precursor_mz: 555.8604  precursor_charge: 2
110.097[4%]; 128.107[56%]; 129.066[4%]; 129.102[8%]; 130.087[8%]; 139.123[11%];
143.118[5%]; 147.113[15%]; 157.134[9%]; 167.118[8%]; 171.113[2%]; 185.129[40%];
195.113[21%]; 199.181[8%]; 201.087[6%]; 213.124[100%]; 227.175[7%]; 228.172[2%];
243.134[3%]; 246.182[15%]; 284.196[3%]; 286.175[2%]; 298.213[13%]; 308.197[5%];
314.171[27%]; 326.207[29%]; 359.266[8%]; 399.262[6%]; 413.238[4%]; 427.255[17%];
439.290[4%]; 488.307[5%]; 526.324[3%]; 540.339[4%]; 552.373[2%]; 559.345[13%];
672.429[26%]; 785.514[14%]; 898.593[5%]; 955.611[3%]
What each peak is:
b2: 213.124
a1: 128.107
a2: 185.129
b3: 326.207
int LAE: 314.171
y6: 672.429
b2-H2O: 195.113
int ILAE: 427.255
y1: 147.113
y2: 246.182
y7: 785.514
y5: 559.345
a3: 298.213
int LI-CO: 199.181
y1-H2O: 129.102
y3: 359.266
y1-NH3: 130.087
int LI: 227.175
int AE: 201.087
b3-H2O: 308.197
y8: 898.593
y4: 488.307
int GL-CO: 143.118
int AEIV: 413.238
b4: 439.290
int GLI: 284.196
int EI: 243.134
y9: 955.611
int GL: 171.113
y2-H2O: 228.172
b5: 552.373
ID: [Acetyl]-LGLILAEIVK
Probability: 0.85
Modified residues: acetylation on the N-terminus; Elemental formula: C53H95N11O14; Monoisotopic mass: 1109.7060 Da; Matched intensity: 90%; Bond coverage: 9 of 9; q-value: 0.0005; Observed mass: 1109.706 Da; Order taken from the database: none

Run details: The sample material stems from Cupriavidus necator H16. Experimental condition: strain: Re2058/pCB113 (derived from H16); material: promoter pull-down eluate from crude protein extract; medium: mineral salts medium with canola oil and urea; treatment: promoter DNA pull-down. Proteins were proteolysed with trypsin. Measured on Q Exactive HF. Processing: isotope clusters collapsed and converted to charge 1; other peaks left as measured.